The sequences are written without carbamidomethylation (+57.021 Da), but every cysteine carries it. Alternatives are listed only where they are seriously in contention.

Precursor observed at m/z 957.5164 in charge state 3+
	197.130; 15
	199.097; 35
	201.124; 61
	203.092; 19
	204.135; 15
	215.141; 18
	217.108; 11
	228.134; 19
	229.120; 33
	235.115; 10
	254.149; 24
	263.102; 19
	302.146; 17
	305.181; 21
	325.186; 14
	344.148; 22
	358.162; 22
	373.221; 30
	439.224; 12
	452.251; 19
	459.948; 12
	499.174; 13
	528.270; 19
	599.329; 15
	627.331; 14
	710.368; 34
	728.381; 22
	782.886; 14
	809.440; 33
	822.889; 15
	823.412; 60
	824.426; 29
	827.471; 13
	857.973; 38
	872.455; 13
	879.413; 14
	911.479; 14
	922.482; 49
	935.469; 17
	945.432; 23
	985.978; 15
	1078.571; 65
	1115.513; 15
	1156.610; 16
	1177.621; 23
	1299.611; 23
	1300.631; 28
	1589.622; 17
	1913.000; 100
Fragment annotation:
| m/z | ion |
|---|---|
| 201.124 | a2 |
| 229.120 | b2 |
| 373.221 | y3 |
| 439.224 | b4-H2O |
| 528.270 | b5 |
| 627.331 | b6 |
| 710.368 | b7-H2O |
| 728.381 | b7 |
| 809.440 | y15(2+) |
| 823.412 | y7 |
| 857.973 | y16(2+) |
| 922.482 | y8 |
| 1078.571 | y10 |
| 1156.610 | b11 |
| 1177.621 | y11 |
Sequences that fit:
#1 EVVEAVTVVETPPMIVVGVVGYVMTPR	90%
Modifications: none; Formula: C130H216N30O38S2; Theoretical neutral mass: 2869.5333 Da; Precursor error: -2.1 ppm; Matched intensity: 42%; Bonds covered: 11 of 26; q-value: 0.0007; Organism: Danio rerio; Order taken from the database: E1-V2, V3-A5, V8-T11, P13-V16, G18-V19, G21-M24, T25-R27

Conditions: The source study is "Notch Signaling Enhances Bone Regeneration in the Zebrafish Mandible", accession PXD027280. Source organism: Danio rerio. The sample: material: regenerating mandible tissue. Digest: trypsin. Data were collected on Q Exactive HF. Processing: isotope clusters collapsed and converted to charge 1; other peaks left as measured.